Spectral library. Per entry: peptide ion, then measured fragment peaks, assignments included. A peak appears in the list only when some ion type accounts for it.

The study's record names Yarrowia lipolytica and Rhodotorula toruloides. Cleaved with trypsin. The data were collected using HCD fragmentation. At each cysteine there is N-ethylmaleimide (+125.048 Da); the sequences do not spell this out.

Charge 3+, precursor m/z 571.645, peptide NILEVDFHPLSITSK
110.071	49	immonium H
120.080	27	immonium F
129.102	31	y_1-H2O
130.086	16	y_1-NH3
147.113	28	y_1
183.113	74	int(LS-H2O)
200.139	699	a_2
201.123	27	int(LS)
215.139	49	int(IT)
228.134	165	b_2
229.117	29	int(EV)
234.145	54	y_2
243.134	95	int(LE)
285.135	24	int(FH)
335.192	29	y_3
341.218	35	b_3
342.204	19	int(LEV)
373.229	16	y_7^2+
400.161	25	int(DFH)
441.756	44	y_8^2+
457.229	25	int(LEVD)
515.291	58	y_9^2+
535.306	36	y_5
565.969	16	prec-NH3^3+
622.339	224	y_11^2+
648.394	22	y_6
677.855	116	y_12-H2O^2+
686.860	270	y_12^2+
727.441	19	y_7-H2O
734.398	49	y_13-H2O^2+
743.403	999	y_13^2+
745.447	379	y_7
882.504	94	y_8
1029.572	63	y_9
1144.594	67	y_10
1243.674	45	y_11
Estimated confidence: 0.99